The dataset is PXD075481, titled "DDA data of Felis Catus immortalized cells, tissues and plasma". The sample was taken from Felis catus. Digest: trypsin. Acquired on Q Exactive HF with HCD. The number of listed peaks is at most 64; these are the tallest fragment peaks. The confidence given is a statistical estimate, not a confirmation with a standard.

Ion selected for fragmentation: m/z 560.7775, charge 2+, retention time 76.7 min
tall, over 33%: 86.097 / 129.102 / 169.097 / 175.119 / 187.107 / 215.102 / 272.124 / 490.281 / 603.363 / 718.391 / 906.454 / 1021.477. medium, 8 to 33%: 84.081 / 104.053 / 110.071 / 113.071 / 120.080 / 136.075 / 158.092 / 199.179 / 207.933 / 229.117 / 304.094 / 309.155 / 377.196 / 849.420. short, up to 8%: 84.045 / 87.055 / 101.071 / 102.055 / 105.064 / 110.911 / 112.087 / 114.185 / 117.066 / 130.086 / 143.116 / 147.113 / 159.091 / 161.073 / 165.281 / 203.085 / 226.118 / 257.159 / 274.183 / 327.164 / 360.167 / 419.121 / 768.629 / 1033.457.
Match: VDGMDILCVR - 99%
Elemental formula: C46H81N13O15S2; Monoisotopic mass: 1119.5417 Da; Matched intensity: 66%; Cleavages seen: 8 of 9; Protein: Pyruvate dehydrogenase E1 component subunit alpha (PDHA1, A0ABI7VXN4); Position in protein: 261-270; Organism: Felis catus; Neutral mass: 1119.540 Da; Stretches of unproven order: C8-V9
Annotation:
175.12: y1
377.20: y3
490.28: y4
603.36: y5
718.39: y6
906.45: y8
1021.48: y9
215.10: b2
272.12: b3
158.09: y1-NH3
257.16: y2-NH3
360.17: y3-NH3
187.11: a2
203.09: internal CV
229.12: internal DI
304.09: internal DGM
419.12: internal DGMD
86.10: imm. L/I
104.05: imm. M
112.09: imm. R-NH3